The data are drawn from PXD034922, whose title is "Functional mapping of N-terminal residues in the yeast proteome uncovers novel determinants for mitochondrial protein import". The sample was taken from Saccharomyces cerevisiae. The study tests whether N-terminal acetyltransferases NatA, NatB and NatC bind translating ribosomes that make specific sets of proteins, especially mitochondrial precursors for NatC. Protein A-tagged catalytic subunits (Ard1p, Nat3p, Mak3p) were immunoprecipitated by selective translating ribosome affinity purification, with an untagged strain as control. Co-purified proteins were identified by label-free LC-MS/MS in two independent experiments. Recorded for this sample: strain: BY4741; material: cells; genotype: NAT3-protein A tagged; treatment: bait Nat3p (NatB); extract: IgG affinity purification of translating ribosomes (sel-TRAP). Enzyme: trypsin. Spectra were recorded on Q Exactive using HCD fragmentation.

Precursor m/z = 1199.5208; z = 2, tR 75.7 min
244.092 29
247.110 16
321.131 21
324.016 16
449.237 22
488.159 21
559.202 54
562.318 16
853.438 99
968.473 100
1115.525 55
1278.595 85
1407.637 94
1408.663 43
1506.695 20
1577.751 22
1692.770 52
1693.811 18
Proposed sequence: NEEDAFDAVEYFN[+0.9840]GSFINTSK
Est. probability: 0.99
Modifications: deamidation on N13; Theoretical neutral mass: 2397.0285 Da; Mass error: -0.6 ppm; Cleavages seen: 13 of 20; Species: Saccharomyces cerevisiae; Observed mass: 2397.027 Da
Labelled peaks: {"244.092": "b2", "449.237": "y4", "488.159": "b4", "559.202": "b5", "562.318": "y5", "853.438": "y8", "968.473": "y9", "1115.525": "y10", "1278.595": "y11", "1407.637": "y12", "1506.695": "y13", "1577.751": "y14", "1692.770": "y15"}